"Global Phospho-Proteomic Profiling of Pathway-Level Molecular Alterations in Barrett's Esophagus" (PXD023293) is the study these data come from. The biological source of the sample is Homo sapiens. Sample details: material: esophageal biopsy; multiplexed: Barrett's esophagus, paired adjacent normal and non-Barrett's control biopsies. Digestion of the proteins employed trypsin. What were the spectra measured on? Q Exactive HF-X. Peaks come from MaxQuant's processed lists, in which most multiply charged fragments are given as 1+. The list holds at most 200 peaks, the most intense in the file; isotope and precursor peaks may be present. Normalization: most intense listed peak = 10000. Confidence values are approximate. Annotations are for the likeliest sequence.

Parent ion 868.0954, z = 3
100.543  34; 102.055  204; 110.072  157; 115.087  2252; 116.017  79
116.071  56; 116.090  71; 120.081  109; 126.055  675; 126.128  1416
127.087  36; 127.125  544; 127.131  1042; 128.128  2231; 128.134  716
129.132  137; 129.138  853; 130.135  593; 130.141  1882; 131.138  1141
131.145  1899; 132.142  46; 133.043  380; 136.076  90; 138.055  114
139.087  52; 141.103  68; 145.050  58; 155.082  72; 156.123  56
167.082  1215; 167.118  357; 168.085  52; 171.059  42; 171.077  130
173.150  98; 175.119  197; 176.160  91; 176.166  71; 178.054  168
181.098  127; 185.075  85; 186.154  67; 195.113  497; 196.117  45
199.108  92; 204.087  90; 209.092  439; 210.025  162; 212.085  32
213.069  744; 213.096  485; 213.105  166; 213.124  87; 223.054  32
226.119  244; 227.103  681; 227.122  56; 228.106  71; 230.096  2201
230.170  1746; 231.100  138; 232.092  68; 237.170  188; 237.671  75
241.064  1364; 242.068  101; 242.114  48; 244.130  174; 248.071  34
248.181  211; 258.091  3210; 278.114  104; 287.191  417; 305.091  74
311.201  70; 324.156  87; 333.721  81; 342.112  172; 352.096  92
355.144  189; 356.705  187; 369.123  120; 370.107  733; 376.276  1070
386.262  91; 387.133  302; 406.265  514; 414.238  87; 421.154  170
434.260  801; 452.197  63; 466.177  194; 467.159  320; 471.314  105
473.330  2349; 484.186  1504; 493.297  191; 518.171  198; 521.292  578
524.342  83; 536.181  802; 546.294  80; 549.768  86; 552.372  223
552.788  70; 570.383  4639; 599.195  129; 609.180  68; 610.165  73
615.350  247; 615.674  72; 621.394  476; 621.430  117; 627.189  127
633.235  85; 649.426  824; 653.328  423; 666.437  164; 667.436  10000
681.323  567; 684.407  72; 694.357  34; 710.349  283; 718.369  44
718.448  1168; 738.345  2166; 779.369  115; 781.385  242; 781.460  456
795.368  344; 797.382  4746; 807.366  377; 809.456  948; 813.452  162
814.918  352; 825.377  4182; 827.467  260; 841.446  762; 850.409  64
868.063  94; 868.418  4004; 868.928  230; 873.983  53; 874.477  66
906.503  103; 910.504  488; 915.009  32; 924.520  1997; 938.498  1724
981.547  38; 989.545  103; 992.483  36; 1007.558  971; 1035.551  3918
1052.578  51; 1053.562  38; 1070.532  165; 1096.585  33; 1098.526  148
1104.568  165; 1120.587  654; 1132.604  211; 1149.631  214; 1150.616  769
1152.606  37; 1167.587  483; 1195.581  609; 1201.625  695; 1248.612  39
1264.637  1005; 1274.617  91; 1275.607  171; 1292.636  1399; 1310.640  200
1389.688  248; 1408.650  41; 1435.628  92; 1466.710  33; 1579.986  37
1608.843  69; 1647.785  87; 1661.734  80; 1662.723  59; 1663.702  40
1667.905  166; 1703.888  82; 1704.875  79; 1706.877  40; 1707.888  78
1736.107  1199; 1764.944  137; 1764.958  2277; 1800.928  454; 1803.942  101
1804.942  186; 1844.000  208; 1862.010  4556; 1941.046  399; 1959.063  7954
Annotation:
* 376.276 = y1
* 473.330 = y2
* 237.170 = y2++
* 570.383 = y3
* 667.436 = y4
* 827.467 = y5
* 414.238 = y5++
* 924.520 = y6
* 1053.562 = y7
* 1150.616 = y8
* 1310.640 = y9
* 1667.905 = y10
* 1764.958 = y11
* 1862.010 = y12
* 1959.063 = y13
* 258.091 = b2
* 387.133 = b3
* 484.186 = b4
* 1292.636 = b9
* 552.372 = y3-H2O
* 649.426 = y4-H2O
* 1035.551 = y7-H2O
* 1132.604 = y8-H2O
* 873.983 = y11-H2O++
* 874.477 = y11-NH3++
* 1844.000 = y12-H2O
* 1941.046 = y13-H2O
* 369.123 = b3-H2O
* 466.177 = b4-H2O
* 1274.617 = b9-H2O
* 1275.607 = b9-NH3
* 1435.628 = b10-NH3
* 1661.734 = b12-NH3
* 133.043 = a1
* 230.096 = a2
* 1264.637 = a9
* 167.118 = int(PP-CO)
* 195.113 = int(PP)
* 199.108 = int(PE-CO)
* 209.092 = int(PE-H2O)
* 227.103 = int(PE)
* 324.156 = int(PEP)
* 355.144 = int(PC[+57.0215]P)
* 452.197 = int(PC[+57.0215]PP)
* 615.350 = int(PK[+229.1629]C[+57.0215])
* 809.456 = int(PPPK[+229.1629]C[+57.0215])
* 841.446 = int(PK[+229.1629]C[+57.0215]PE)
* 906.503 = int(PC[+57.0215]PPPK[+229.1629])
* 938.498 = int(PPK[+229.1629]C[+57.0215]PE)
* 102.055 = immonium E
* 230.170 = tag ion
* 126.128 = reporter
* 127.125 = reporter
* 127.131 = reporter
* 128.128 = reporter
* 128.134 = reporter
* 129.132 = reporter
* 129.138 = reporter
* 130.135 = reporter
* 130.141 = reporter
* 131.138 = reporter
* 131.145 = reporter
* 132.142 = reporter M+1
* 196.117 = int(PP) M+1
* 228.106 = int(PE) M+1
* 231.100 = a2 M+1
* 237.671 = y2++ M+1
* 1662.723 = b12-NH3 M+1
Call: C[+57.0215]PEPC[+57.0215]PPPK[+229.1629]C[+57.0215]PEPC[+57.0215]PPPK[+229.1629]
Probability: 0.99
Other possibilities: n/a
Error: +1.0 ppm | Share of listed intensity explained: 62% | Bonds covered: 16 of 17 | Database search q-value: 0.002 | Precursor neutral mass: 2601.264 Da | Residues the ladder does not order: C1-P2